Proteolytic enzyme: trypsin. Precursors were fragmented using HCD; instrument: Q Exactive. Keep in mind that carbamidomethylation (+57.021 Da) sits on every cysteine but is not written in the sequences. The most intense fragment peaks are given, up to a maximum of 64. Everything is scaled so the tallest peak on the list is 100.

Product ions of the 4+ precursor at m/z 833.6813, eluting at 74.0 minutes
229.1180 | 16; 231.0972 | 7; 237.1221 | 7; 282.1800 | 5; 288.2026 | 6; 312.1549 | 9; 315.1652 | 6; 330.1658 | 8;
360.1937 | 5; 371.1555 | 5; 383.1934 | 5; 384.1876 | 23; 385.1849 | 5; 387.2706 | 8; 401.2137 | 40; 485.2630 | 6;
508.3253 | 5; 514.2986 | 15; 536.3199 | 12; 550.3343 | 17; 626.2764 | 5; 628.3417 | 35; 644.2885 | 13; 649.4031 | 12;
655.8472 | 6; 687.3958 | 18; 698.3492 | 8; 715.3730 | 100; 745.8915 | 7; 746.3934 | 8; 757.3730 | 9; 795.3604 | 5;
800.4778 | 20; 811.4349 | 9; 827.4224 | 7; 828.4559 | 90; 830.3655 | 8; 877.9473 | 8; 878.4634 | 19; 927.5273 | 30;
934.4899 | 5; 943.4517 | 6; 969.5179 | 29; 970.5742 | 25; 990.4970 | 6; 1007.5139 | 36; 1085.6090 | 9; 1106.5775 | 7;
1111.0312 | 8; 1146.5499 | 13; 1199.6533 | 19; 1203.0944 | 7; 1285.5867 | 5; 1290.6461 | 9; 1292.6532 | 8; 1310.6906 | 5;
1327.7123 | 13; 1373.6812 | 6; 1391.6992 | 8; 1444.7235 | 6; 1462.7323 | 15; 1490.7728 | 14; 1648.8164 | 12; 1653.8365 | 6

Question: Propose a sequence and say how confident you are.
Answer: LVSVHINDEPWTAWKEEEGALVISNLPER
How sure: 0.99

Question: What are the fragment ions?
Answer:
  282.1800 b3-18
  315.1652 int ISN
  384.1876 y3-17
  385.1849 int PWT
  401.2137 y3
  508.3253 a5
  514.2986 y4
  536.3199 b5
  628.3417 y5
  649.4031 b6
  698.3492 y6-17
  715.3730 y6
  811.4349 y7-17
  828.4559 y7
  927.5273 y8
  990.4970 b9-17
  1007.5139 b9
  1111.0312 b19^2
  1146.5499 b20^2
  1203.0944 b21^2
  1290.6461 b11
  1373.6812 b12-18
  1391.6992 b12
  1444.7235 b13-18
  1462.7323 b13
  1648.8164 b14
Probable second peptide in the scan: IDTATELTYYQNDGILHYVIR, 3+, precursor 833.42. Ions: b2 229.1180, y2 288.2026, b3 330.1658, y3 387.2706, y4 550.3343, y5 687.3958, y6 800.4778, y9 1085.6090, y10 1199.6533, y11 1327.7123, y12 1490.7728, y13 1653.8365